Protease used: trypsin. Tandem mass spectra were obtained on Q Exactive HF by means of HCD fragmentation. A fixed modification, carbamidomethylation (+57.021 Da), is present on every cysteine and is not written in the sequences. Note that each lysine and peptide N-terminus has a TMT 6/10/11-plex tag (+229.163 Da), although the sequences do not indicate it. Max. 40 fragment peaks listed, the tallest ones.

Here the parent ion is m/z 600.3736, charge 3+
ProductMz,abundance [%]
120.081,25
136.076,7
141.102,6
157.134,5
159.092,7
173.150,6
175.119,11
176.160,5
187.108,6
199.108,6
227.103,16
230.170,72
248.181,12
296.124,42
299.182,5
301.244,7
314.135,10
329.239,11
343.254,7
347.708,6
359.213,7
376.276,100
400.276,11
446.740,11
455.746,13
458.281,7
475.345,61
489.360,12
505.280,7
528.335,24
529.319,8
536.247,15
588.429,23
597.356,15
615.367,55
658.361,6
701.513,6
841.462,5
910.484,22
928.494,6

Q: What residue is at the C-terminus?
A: It is lysine (K).

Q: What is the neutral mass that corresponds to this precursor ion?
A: 1798.099 Da, i.e. (m/z − 1.00728) × 3.

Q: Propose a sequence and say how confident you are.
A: VAQSPESVALLVK
Assignment confidence: 99%

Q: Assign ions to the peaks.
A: {"y1": 376.28, "whole tag": 230.17, "y2": 475.35, "b4": 615.37, "internal SPE-H2O": 296.12, "b3": 528.34, "y3": 588.43, "b7-H2O": 910.48, "internal PE": 227.10, "b4-H2O": 597.36, "b2": 400.28, "b1": 329.24, "internal SPE": 314.14, "a1": 301.24, "internal SV": 187.11, "b7": 928.49, "internal PE-CO": 199.11, "y4": 701.51, "b6": 841.46}